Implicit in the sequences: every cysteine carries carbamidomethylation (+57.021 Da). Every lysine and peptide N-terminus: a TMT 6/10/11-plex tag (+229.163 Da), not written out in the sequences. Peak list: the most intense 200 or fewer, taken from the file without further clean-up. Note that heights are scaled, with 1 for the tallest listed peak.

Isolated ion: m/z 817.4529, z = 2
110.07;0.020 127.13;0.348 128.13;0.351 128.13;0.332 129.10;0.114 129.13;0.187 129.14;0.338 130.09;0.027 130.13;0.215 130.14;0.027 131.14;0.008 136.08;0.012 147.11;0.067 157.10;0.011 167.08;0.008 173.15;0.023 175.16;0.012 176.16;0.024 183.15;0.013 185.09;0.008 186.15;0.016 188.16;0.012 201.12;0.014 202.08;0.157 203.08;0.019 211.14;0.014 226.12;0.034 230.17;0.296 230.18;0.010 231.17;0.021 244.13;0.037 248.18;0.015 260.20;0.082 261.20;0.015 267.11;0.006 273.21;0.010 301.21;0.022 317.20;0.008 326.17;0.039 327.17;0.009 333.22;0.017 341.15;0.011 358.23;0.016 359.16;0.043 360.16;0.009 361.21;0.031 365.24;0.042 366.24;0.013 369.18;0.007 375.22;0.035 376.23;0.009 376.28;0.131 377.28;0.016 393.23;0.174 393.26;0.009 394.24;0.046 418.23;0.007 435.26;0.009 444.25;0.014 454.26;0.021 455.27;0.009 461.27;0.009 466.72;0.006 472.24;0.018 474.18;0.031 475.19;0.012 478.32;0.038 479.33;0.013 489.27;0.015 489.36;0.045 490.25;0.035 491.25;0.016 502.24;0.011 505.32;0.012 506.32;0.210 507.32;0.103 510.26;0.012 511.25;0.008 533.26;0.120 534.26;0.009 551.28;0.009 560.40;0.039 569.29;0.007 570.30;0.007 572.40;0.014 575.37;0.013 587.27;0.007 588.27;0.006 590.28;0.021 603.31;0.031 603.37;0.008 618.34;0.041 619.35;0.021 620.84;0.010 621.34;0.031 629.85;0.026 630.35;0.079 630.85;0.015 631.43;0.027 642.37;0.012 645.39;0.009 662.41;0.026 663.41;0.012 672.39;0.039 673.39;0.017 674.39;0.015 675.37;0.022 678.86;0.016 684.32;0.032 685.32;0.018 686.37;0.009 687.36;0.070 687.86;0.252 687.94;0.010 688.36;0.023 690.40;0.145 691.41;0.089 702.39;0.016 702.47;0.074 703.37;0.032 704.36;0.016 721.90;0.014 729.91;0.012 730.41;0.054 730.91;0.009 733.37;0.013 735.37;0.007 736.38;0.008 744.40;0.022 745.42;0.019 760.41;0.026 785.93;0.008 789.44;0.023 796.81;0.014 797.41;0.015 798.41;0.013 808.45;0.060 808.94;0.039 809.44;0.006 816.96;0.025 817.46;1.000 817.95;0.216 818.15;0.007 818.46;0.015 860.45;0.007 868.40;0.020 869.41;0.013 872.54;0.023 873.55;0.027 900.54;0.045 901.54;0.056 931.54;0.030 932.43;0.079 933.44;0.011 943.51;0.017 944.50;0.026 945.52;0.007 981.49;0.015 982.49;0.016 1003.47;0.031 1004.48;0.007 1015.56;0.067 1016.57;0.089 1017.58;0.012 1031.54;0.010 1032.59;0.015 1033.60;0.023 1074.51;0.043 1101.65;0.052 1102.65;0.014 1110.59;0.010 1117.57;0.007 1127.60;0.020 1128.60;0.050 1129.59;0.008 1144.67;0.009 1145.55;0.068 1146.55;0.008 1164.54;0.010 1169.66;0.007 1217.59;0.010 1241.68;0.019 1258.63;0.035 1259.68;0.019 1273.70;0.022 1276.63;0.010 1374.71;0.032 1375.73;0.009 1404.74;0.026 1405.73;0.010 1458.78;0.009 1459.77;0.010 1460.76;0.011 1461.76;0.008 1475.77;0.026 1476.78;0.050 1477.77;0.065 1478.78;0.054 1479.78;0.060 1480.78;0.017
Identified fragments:
817.46: precursor++
128.13: reporter
127.13: reporter
129.14: reporter
128.13: reporter
230.17: cleaved tag
817.95: precursor++ iso1
130.13: reporter
129.13: reporter
376.28: y1
533.26: b3
932.43: b7
702.47: y5
1145.55: b10
808.45: precursor-H2O++
1101.65: y9
489.36: y2
1074.51: b9
560.40: y3
1258.63: b11
703.37: b5
1003.47: b8
361.21: b1
931.54: y7
130.14: reporter
631.43: y4
1273.70: y11
675.37: a5
231.17: cleaved tag iso1
590.28: b4
333.22: a1
377.28: y1 iso1
818.46: precursor++ iso2
1102.65: y9 iso1
933.44: b7 iso1
534.26: b3 iso1
131.14: reporter
1146.55: b10 iso1
418.23: b2
1004.48: b8 iso1
Putative peptide: MGDGINDAAAIK [very high]
Monoisotopic mass: 1632.8911 Da | Matched intensity: 50% | From protein: Magnesium-transporting ATPase, P-type 1 (mgtA, A0AAD0Z0D1) | Protein positions: 630-641 | Measured neutral mass: 1632.891 Da

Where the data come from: The sample was taken from Chryseobacterium sp. P567. Enzyme used for proteolysis: trypsin. Note that the data were acquired on Orbitrap Exploris 480 with HCD fragmentation.